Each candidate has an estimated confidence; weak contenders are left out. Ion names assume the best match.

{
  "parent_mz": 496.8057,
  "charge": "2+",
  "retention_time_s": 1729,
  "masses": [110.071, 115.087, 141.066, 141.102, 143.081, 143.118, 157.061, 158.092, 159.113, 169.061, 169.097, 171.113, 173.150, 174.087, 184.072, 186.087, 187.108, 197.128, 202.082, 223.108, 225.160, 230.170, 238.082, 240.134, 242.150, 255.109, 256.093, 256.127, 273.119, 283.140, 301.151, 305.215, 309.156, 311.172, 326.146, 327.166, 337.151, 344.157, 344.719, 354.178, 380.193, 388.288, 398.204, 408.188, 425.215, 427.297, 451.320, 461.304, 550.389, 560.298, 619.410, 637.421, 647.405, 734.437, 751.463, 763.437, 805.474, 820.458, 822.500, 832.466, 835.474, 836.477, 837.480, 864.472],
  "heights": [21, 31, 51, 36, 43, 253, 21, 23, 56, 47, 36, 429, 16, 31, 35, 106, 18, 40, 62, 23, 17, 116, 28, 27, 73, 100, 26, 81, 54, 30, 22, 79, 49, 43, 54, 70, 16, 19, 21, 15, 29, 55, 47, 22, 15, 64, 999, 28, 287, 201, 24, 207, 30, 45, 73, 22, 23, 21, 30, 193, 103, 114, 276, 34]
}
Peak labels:
- y1 +K[TMTpro], 451.320
- y2 +V, 550.389
- y3 +S, 637.421
- y4 +N, 751.463
- y5 +A, 822.500
- b2 +VA, 171.113
- b3 +A, 242.150
- y3-H2O, 619.410
- y4-NH3, 734.437
- y5-NH3, 805.474
- b5-H2O, 425.215
- a2, 143.118
- internal-AA-CO, 115.087
- internal-AA, 143.081
- internal-AN-CO, 158.092
- internal-SV-CO, 159.113
- internal-SV-H2O, 169.097
- internal-NS-CO, 174.087
- internal-NS-H2O, 184.072
- internal-AN, 186.087
- internal-SV, 187.108
- internal-NS, 202.082
- internal-ANS-H2O, 255.109
- internal-ANS, 273.119
- internal-NSV-H2O, 283.140
- internal-NSV, 301.151
- internal-AANS, 344.157
- intact tag, 305.215
Candidates, best first:
- VAANSVK[TMTpro]	99%
Molecular formula: C37[13C]7H78N10[15N]2O13; Calculated mass: 991.5987 Da; Mass error: -1.8 ppm; Explained intensity: 61%; Bonds covered: 5 of 6; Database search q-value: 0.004; Species: Mus musculus

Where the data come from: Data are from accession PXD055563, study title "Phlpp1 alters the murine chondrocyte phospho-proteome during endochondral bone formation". Sample source (organism): Mus musculus. Sample conditions: material: chondrocytes; extract: total protein (unenriched); fraction: 08. enzyme=trypsin. The spectra were recorded on Orbitrap Fusion Lumos.